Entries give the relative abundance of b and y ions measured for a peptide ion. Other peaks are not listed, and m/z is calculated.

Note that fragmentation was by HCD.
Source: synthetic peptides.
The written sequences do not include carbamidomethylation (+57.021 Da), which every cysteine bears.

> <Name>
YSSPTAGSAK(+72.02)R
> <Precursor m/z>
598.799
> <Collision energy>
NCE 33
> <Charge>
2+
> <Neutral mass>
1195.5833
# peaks
859.463: I = 100 (y8)
661.363: I = 76 (y6)
175.119: I = 76 (y1)
590.326: I = 76 (y5)
430.235: I = 75 (y8++)
762.410: I = 66 (y7)
946.495: I = 33 (y9)
1033.527: I = 24 (y10)
375.235: I = 18 (y2)
533.304: I = 17 (y4)
473.751: I = 11 (y9++)
251.103: I = 9 (b2)
607.272: I = 8 (b6)
446.272: I = 8 (y3)
//

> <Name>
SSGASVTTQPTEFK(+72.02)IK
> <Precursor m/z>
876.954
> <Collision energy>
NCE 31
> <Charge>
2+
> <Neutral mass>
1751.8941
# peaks
934.524: I = 100 (y7)
147.113: I = 55 (y1)
1264.678: I = 48 (y10)
232.093: I = 35 (b3)
390.162: I = 35 (b5)
607.381: I = 27 (y4)
303.130: I = 27 (b4)
1163.631: I = 26 (y9)
460.313: I = 15 (y3)
916.437: I = 14 (b10)
260.197: I = 14 (y2)
489.230: I = 13 (b6)
590.278: I = 13 (b7)
691.326: I = 10 (b8)
819.384: I = 9 (b9)
1363.747: I = 8 (y11)
1450.779: I = 7 (y12)
1062.583: I = 7 (y8)
1521.816: I = 4 (y13)
175.071: I = 4 (b2)
736.424: I = 3 (y5)
837.472: I = 3 (y6)
1146.527: I = 1 (b12)
//

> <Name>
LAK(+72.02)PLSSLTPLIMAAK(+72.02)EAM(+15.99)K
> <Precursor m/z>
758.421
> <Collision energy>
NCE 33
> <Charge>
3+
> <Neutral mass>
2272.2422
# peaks
967.459: I = 100 (y8)
385.245: I = 100 (b3)
836.418: I = 89 (y7)
765.381: I = 84 (y6)
694.344: I = 57 (y5)
1290.680: I = 46 (y11)
1080.543: I = 41 (y9)
147.113: I = 41 (y1)
294.148: I = 41 (y2)
983.577: I = 36 (b9)
185.128: I = 35 (b2)
365.185: I = 31 (y3)
595.381: I = 27 (b5)
769.445: I = 21 (b7)
494.228: I = 21 (y4)
882.529: I = 21 (b8)
492.292: I = 21 (b9++)
1193.714: I = 18 (b11)
540.819: I = 16 (b10++)
482.297: I = 13 (b4)
//

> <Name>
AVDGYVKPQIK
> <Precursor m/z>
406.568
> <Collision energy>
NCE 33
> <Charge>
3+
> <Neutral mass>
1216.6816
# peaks
485.308: I = 100 (y4)
613.403: I = 39 (y5)
147.113: I = 26 (y1)
712.472: I = 26 (y6)
171.113: I = 18 (b2)
260.197: I = 16 (y2)
524.295: I = 12 (y9++)
466.782: I = 12 (y8++)
438.271: I = 5 (y7++)
388.255: I = 5 (y3)
1047.583: I = 4 (y9)
932.556: I = 4 (y8)
875.535: I = 3 (y7)
356.739: I = 2 (y6++)
286.140: I = 2 (b3)
367.198: I = 1 (b7++)
573.830: I = 1 (y10++)
//

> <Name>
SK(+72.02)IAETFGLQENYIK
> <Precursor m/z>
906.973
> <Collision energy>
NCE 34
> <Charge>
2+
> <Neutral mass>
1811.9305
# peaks
288.155: I = 100 (b2)
1412.706: I = 32 (y12)
401.239: I = 27 (b3)
964.510: I = 22 (y8)
1111.578: I = 18 (y9)
1212.626: I = 17 (y10)
666.346: I = 15 (y5)
906.457: I = 15 (b8)
794.404: I = 14 (y6)
147.113: I = 12 (y1)
1525.790: I = 12 (y13)
537.303: I = 11 (y4)
1341.668: I = 11 (y11)
863.457: I = 9 (y14++)
472.277: I = 6 (b4)
423.260: I = 4 (y3)
777.378: I = 4 (b13++)
260.197: I = 4 (y2)
//

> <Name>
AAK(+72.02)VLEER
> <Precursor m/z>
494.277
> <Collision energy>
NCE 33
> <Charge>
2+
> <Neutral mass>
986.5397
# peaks
645.357: I = 100 (y5)
845.473: I = 64 (y6)
546.288: I = 55 (y4)
343.198: I = 41 (b3)
175.119: I = 32 (y1)
304.162: I = 26 (y2)
143.081: I = 23 (b2)
433.204: I = 17 (y3)
423.240: I = 5 (y6++)
442.266: I = 2 (b4)
//

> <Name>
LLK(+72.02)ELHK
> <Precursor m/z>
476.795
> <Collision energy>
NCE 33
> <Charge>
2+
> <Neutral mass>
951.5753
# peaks
726.414: I = 100 (y5)
839.499: I = 43 (y6)
284.172: I = 31 (y2)
420.253: I = 23 (y6++)
526.298: I = 19 (y4)
397.256: I = 15 (y3)
147.113: I = 14 (y1)
363.711: I = 11 (y5++)
227.175: I = 11 (b2)
556.334: I = 7 (b4)
427.292: I = 7 (b3)
806.477: I = 2 (b6)
669.418: I = 1 (b5)
//

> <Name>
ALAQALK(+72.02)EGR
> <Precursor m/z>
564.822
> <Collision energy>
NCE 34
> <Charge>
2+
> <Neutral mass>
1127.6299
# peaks
745.420: I = 100 (y6)
944.516: I = 73 (y8)
185.128: I = 60 (b2)
674.383: I = 52 (y5)
873.479: I = 42 (y7)
561.299: I = 41 (y4)
232.140: I = 22 (y2)
361.183: I = 20 (y3)
175.119: I = 19 (y1)
256.166: I = 15 (b3)
384.224: I = 6 (b4)
337.695: I = 4 (y5++)
373.214: I = 2 (y6++)
1057.600: I = 2 (y9)
437.243: I = 2 (y7++)
472.762: I = 1 (y8++)
//

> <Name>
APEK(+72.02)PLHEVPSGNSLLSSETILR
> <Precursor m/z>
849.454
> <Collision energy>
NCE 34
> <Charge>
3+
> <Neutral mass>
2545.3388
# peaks
805.441: I = 100 (y7)
918.525: I = 91 (y8)
1073.563: I = 54 (b9)
1473.791: I = 35 (y14)
1031.609: I = 26 (y9)
718.409: I = 26 (y6)
487.751: I = 25 (b8++)
974.494: I = 23 (b8)
1118.642: I = 20 (y10)
175.119: I = 18 (y1)
502.335: I = 13 (y4)
737.399: I = 12 (y14++)
498.256: I = 11 (b4)
1289.706: I = 11 (y12)
423.229: I = 11 (b7++)
537.285: I = 10 (b9++)
758.376: I = 9 (b14++)
1376.738: I = 9 (y13)
845.452: I = 8 (b7)
169.097: I = 8 (b2)
631.377: I = 8 (y5)
298.140: I = 8 (b3)
288.203: I = 7 (y2)
708.393: I = 7 (b6)
714.859: I = 6 (b13++)
1232.684: I = 6 (y11)
1572.859: I = 4 (y15)
1428.712: I = 4 (b13)
401.287: I = 4 (y3)
1314.669: I = 3 (b12)
1515.744: I = 2 (b14)
976.526: I = 2 (y18++)
657.838: I = 2 (b12++)
585.811: I = 2 (b10++)
//

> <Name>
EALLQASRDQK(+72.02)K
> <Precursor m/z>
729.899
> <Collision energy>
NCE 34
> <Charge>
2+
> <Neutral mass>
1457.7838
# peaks
1032.543: I = 100 (y8)
201.087: I = 98 (b2)
904.485: I = 81 (y7)
314.171: I = 73 (b3)
1145.627: I = 67 (y9)
573.317: I = 39 (y9++)
833.448: I = 32 (y6)
629.859: I = 32 (y10++)
347.229: I = 30 (y2)
1112.569: I = 29 (b10)
984.511: I = 25 (b9)
1312.686: I = 22 (b11)
147.113: I = 21 (y1)
665.378: I = 18 (y11++)
516.775: I = 16 (y8++)
427.255: I = 11 (b4)
869.484: I = 8 (b8)
590.314: I = 8 (y4)
1258.711: I = 7 (y10)
475.287: I = 7 (y3)
//

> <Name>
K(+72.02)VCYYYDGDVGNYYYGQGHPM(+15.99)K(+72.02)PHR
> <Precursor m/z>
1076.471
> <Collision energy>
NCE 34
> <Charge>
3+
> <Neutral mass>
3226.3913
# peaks
300.192: I = 100 (b2)
853.435: I = 90 (y6)
409.231: I = 87 (y3)
175.119: I = 69 (y1)
609.347: I = 34 (y4)
1047.515: I = 27 (y8)
990.494: I = 25 (y7)
1232.595: I = 19 (y10)
1221.532: I = 19 (y20++)
//

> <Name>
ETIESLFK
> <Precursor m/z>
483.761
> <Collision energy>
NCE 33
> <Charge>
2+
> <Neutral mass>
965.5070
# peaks
623.340: I = 100 (y5)
312.174: I = 74 (y5++)
147.113: I = 64 (y1)
736.424: I = 54 (y6)
294.181: I = 52 (y2)
494.297: I = 49 (y4)
407.265: I = 11 (y3)
231.098: I = 6 (b2)
837.472: I = 6 (y7)
//

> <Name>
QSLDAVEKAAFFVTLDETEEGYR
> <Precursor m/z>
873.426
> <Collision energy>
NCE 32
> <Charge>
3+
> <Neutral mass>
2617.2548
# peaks
1212.538: I = 100 (y10)
998.406: I = 74 (y8)
1111.490: I = 46 (y9)
1311.606: I = 40 (y11)
175.119: I = 39 (y1)
883.379: I = 29 (y7)
395.204: I = 24 (y3)
803.375: I = 18 (y13++)
1458.675: I = 17 (y12)
653.289: I = 14 (y5)
556.249: I = 14 (y9++)
329.182: I = 12 (b3)
754.337: I = 10 (y6)
656.307: I = 6 (y11++)
524.246: I = 6 (y4)
1145.547: I = 5 (y20++)
216.098: I = 5 (b2)
1013.526: I = 4 (b10)
868.449: I = 4 (b16++)
938.460: I = 3 (y16++)
1605.743: I = 3 (y13)
1002.981: I = 3 (y17++)
338.182: I = 2 (y2)
743.357: I = 1 (b7)
1160.595: I = 1 (b11)
//